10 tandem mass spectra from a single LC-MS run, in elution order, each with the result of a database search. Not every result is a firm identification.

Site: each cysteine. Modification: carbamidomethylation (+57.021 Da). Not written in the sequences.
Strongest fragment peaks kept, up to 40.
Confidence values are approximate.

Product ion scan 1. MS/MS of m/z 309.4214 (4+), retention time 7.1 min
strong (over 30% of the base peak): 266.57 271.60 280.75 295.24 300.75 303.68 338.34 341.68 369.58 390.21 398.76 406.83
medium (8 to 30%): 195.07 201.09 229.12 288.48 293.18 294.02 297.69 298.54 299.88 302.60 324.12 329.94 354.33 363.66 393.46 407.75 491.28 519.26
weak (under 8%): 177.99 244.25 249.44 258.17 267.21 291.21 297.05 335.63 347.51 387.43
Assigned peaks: [(338.34, "y6^2"), (280.75, "b5^2"), (406.83, "y7^2"), (271.60, "y7^3 or b5-H2O^2"), (302.60, "y5^2"), (195.07, "b2"), (363.66, "b7-H2O^2 or b10^3"), (324.12, "b3"), (491.28, "y4"), (393.46, "y10^3")]
Peptide: GHEVHALSRTK
Conf.: 0.99

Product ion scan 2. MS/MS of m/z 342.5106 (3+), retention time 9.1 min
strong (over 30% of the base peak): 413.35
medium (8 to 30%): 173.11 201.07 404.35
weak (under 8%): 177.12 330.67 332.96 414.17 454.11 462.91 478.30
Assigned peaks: [(413.35, "y7^2"), (404.35, "y7-H2O^2"), (173.11, "a2"), (201.07, "b2"), (330.67, "y6-H2O^2"), (462.91, "y8^2")]
Peptide: TVFGEHAHK
Conf.: 0.90

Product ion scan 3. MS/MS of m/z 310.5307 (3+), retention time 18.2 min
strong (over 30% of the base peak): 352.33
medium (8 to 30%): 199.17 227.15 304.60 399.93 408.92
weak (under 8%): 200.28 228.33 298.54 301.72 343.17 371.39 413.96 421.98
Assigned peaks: [(352.33, "y6^2"), (408.92, "y7^2"), (304.60, "prec-H2O^3"), (399.93, "y7-H2O^2"), (199.17, "a2"), (227.15, "b2"), (301.72, "y5^2")]
Peptide: LLTERLGK
Conf.: 0.90

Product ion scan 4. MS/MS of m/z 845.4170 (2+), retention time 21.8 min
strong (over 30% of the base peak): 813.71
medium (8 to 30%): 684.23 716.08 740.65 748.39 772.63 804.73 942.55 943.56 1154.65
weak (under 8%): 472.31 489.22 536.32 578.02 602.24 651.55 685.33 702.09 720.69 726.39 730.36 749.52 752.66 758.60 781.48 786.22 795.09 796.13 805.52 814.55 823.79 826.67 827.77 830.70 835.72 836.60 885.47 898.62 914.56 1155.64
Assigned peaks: [(942.55, "b8"), (772.63, "b13^2"), (716.08, "b12^2"), (748.39, "y6"), (943.56, "b8 isotope"), (1154.65, "b10"), (749.52, "y6 isotope"), (752.66, "y12^2"), (1155.64, "b10 isotope"), (536.32, "y4"), (805.52, "b7"), (836.60, "prec-H2O^2"), (914.56, "a8")]
Peptide: GELTRTFHPDM(ox)EIK
Conf.: 0.99

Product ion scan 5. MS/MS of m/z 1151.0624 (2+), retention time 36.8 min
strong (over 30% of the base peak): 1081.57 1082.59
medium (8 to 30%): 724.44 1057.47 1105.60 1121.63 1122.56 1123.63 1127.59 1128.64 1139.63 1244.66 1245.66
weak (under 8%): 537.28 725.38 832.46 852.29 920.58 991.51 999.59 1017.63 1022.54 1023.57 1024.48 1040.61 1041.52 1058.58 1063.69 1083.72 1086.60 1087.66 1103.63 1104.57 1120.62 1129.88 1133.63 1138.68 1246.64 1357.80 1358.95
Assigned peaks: [(1244.66, "y12"), (1127.59, "y11-H2O"), (1245.66, "y12 isotope"), (1128.64, "y11-H2O isotope"), (1057.47, "b10"), (1139.63, "b11-NH3"), (1040.61, "b10-NH3"), (920.58, "y8"), (1138.68, "b11-H2O"), (1041.52, "b10-NH3 isotope"), (832.46, "y7-NH3"), (1357.80, "y13"), (1358.95, "y13 isotope"), (537.28, "y4"), (991.51, "y9")]
Peptide: ANQNSSNDLLVPGAAQAIDQM(ox)K
Conf.: 0.90

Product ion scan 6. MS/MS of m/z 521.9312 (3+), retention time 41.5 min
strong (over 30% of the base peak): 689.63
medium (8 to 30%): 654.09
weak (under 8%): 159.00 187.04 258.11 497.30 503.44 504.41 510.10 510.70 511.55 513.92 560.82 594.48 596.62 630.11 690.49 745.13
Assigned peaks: [(689.63, "y13^2"), (654.09, "y12^2"), (187.04, "b2"), (596.62, "y11^2"), (745.13, "y14-H2O^2")]
Peptide: GEADAALAASIFHYK
Conf.: 0.90

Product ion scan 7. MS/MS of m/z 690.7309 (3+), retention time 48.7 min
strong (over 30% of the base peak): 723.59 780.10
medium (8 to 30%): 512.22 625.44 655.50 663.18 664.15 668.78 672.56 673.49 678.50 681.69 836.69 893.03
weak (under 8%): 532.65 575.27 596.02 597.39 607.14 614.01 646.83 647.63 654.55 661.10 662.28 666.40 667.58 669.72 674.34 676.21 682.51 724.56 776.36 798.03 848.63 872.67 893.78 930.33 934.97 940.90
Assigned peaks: [(723.59, "y12^2"), (780.10, "y13^2"), (836.69, "y14^2"), (625.44, "b6"), (893.03, "y15^2"), (663.18, "b12^2"), (512.22, "b5")]
Peptide: ADVLLLGPQVRYM(ox)LPQLK
Conf.: 0.90

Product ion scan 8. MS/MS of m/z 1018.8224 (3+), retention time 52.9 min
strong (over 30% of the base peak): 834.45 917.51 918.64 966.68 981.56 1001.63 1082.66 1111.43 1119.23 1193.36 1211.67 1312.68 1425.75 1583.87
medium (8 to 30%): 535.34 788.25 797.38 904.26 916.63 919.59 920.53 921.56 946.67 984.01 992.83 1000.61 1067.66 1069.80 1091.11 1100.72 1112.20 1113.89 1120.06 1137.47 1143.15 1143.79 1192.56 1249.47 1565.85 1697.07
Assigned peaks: [(917.51, "y8"), (1111.43, "y21^2"), (918.64, "y8 isotope"), (834.45, "b7"), (1067.66, "y20^2"), (797.38, "y14^2"), (1069.80, "b20^2"), (921.56, "b8"), (1192.56, "y22^2"), (1249.47, "y23^2"), (1000.61, "b9-H2O")]
Peptide: VTEEVIYSPADGTVM(ox)DLSDVPDPVFSQK
Conf.: 0.60

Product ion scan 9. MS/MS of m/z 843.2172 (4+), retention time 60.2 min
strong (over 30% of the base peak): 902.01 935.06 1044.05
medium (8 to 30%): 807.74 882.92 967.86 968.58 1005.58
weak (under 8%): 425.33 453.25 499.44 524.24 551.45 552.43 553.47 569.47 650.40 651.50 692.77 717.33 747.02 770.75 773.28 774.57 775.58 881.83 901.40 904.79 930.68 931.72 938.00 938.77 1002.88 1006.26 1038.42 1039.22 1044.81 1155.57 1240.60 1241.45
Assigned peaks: [(1044.05, "y30^3 or y10"), (967.86, "y28^3"), (882.92, "y25^3"), (1005.58, "b10-NH3 or y29^3"), (774.57, "y7"), (881.83, "y17^2"), (453.25, "b4-NH3"), (930.68, "y9"), (551.45, "b5-H2O"), (773.28, "y15^2"), (651.50, "b6-NH3"), (499.44, "y4"), (569.47, "b5"), (650.40, "b6-H2O"), (931.72, "y9 isotope"), (775.58, "y7 isotope")]
Peptide: QIDLVVGPEARGFIIGCPVAYALGVGFAPVRK
Conf.: 0.90

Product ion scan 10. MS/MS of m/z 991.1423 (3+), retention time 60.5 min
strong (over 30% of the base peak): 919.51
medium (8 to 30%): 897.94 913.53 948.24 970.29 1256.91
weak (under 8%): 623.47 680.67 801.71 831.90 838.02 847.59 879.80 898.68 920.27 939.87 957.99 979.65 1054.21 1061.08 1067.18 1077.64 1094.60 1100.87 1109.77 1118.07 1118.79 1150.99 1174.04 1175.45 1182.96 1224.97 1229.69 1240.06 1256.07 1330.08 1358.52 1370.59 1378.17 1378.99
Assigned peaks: [(919.51, "y23^3"), (948.24, "y16^2"), (913.53, "y23-H2O^3 or b23^3"), (1182.96, "y20^2"), (879.80, "y15^2"), (1054.21, "y18^2"), (979.65, "y8"), (801.71, "y13^2"), (623.47, "y5"), (1094.60, "y9"), (1061.08, "b18^2")]
Peptide: TDPFFEQLVHGVLEHQDQLDEM(ox)ISK
Conf.: 0.99

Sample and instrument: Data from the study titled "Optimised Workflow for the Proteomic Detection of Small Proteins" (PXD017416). Organism of origin: Bacillus subtilis subsp. subtilis str. 168. Experimental condition: strain: 168 trp+; material: cells (intracellular proteins); extract: Lys-C digest; method: LTQ Orbitrap Elite, CID. Fragmentation technique: CID. Low-resolution MS/MS; allow 0.5 m/z on fragment masses.